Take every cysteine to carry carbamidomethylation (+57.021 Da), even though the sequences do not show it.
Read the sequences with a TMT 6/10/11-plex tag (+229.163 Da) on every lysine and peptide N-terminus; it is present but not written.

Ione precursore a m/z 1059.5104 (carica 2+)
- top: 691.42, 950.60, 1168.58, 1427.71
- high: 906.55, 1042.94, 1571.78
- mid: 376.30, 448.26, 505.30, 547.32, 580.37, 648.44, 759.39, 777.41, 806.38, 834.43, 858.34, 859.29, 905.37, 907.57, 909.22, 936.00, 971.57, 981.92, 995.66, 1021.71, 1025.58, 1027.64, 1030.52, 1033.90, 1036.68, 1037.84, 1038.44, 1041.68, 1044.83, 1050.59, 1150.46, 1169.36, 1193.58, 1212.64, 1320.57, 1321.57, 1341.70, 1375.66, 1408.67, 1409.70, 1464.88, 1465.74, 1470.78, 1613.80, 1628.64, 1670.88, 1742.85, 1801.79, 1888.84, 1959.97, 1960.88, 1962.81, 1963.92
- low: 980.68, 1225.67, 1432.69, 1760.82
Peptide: SMVTEEFN(+0.98)GSDWEK (confidence 99%)
Calculated mass: 2117.0029 Da
Matched intensity: 66%
Cleavages seen: 12 of 13
Protein match: Centromere protein V (CENPV, Q7Z7K6)
Position in protein: 248-261
Peak identities:
mz,ion
376.30,y1
448.26,b2
505.30,y2
547.32,b3
648.44,b4
691.42,y3
759.39,b5-18
777.41,b5
806.38,y4
906.55,b6
907.57,b6 isotope
950.60,y6
1025.58,a7
1050.59,prec-18^2
1150.46,b8-18
1168.58,b8
1212.64,y8
1225.67,b9
1341.70,y9
1409.70,b11-18
1427.71,b11
1470.78,y10
1571.78,y11
1613.80,b12
1670.88,y12
1742.85,b13
1801.79,y13

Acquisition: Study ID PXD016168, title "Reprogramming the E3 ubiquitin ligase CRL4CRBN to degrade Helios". The sample was sourced from Homo sapiens. The sample: run type: fraction series; strain: Jurkat; material: cells; health: T-cell acute lymphoblastic leukemia cell line; time: 4 hours; tmt channels: vehicle (DMSO) x3, ALV1 1 µM, ALV2 1 µM; fraction: 15. Peptides were produced with trypsin as the protease. Spectra were recorded on Orbitrap Fusion Lumos using CID fragmentation. Fragment masses are of low resolution, good to about 0.5 m/z.